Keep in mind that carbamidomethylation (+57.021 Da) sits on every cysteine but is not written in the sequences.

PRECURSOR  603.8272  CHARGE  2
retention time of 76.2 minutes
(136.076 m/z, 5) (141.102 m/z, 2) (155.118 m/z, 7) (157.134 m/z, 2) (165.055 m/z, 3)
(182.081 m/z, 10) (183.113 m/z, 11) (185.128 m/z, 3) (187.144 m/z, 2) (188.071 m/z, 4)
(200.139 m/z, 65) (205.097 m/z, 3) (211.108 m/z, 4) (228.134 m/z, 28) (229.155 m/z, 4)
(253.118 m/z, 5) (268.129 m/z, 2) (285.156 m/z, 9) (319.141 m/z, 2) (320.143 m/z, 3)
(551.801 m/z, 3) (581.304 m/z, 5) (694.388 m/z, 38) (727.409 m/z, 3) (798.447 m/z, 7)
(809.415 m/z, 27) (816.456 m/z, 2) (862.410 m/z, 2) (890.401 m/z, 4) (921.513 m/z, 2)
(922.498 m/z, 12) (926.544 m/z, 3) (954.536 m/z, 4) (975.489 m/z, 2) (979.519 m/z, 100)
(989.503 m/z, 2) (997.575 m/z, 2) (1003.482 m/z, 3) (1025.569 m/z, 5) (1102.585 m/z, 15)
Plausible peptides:
1. NLGLDLRTAAY (0.99)
Modified residues: none
Monoisotopic mass: 1205.6404 Da
Precursor error: -0.5 ppm
Share of listed intensity explained: 79%
Bonds covered: 7 of 10
Neutral mass: 1205.640 Da
Peaks accounted for: {"immonium Y": 136.08, "y1": 182.08, "a2": 200.14, "b2-NH3": 211.11, "b2": 228.13, "y2": 253.12, "b3-NH3": 268.13, "b3": 285.16, "y5": 581.30, "y6": 694.39, "y7": 809.42, "y8": 922.50, "a9": 926.54, "b9": 954.54, "y9": 979.52, "a10": 997.58, "b10": 1025.57}

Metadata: Taxon: Homo sapiens. Enzyme: chymotrypsin. Fragmentation: HCD; instrument: Orbitrap Eclipse.